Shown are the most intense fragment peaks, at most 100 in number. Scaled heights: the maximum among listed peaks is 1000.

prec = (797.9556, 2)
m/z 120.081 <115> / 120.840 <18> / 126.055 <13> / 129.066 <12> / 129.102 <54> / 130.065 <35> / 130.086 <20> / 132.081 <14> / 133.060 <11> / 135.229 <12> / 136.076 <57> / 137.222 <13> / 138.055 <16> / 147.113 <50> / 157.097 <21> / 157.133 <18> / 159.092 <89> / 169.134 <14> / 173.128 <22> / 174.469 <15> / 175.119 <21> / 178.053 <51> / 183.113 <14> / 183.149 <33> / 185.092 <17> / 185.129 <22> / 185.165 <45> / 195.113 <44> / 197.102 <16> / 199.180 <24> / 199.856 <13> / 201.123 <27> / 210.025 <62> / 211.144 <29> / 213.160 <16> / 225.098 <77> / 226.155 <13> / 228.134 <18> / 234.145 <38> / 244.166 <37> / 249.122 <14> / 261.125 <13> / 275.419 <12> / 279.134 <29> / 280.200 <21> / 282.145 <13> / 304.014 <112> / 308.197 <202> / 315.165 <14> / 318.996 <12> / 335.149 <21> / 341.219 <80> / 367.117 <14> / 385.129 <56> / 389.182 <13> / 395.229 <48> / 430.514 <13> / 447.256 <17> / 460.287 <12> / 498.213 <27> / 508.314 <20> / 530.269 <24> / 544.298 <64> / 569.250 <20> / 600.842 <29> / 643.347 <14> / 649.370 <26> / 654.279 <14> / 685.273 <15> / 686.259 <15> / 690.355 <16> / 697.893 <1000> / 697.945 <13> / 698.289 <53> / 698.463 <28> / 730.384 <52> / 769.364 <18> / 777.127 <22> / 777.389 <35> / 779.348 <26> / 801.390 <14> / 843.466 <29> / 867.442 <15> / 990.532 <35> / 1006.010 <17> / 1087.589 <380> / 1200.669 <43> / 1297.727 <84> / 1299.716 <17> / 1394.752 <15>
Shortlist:
1. ISPPLPFLSLSGGGPR (prob. 0.99)
PTMs: none | Chemical formula: C74H119N19O20 | Calculated mass: 1593.8879 Da | Mass error: +5.5 ppm | Matched intensity: 59% | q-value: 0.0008 | Protein's organism: Homo sapiens | Precursor neutral mass: 1593.897 Da | Residues whose order the peaks leave open: I1-S2, S11-P15
Fragment annotation: 697.893 y14 2+ | 1087.589 y11 | 308.197 internal PPL | 120.081 imm(F) | 1297.727 y13 | 544.298 y11 2+ | 730.384 y8 | 395.229 b4 | 195.113 internal PP | 1200.669 y12 | 990.532 y10 | 183.149 internal PL-CO | 600.842 y12 2+ | 843.466 y9 | 211.144 internal PL | 201.123 b2 | 649.370 y13 2+ | 530.269 y6 | 173.128 a2 | 157.097 internal SP-CO | 175.119 y1 | 508.314 b5 | 185.092 internal SP | 183.113 b2-H2O | 643.347 y7 | 315.165 internal LSGG | 282.145 internal SPP

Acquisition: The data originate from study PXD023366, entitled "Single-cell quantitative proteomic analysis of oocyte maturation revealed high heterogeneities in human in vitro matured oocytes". Biological source: Homo sapiens. Sample details: material: oocyte (single cell); time: germinal vesicle stage; treatment: none (immature). The proteins were cleaved with trypsin. The fragmentation method was HCD, and the measurements were made on Q Exactive HF.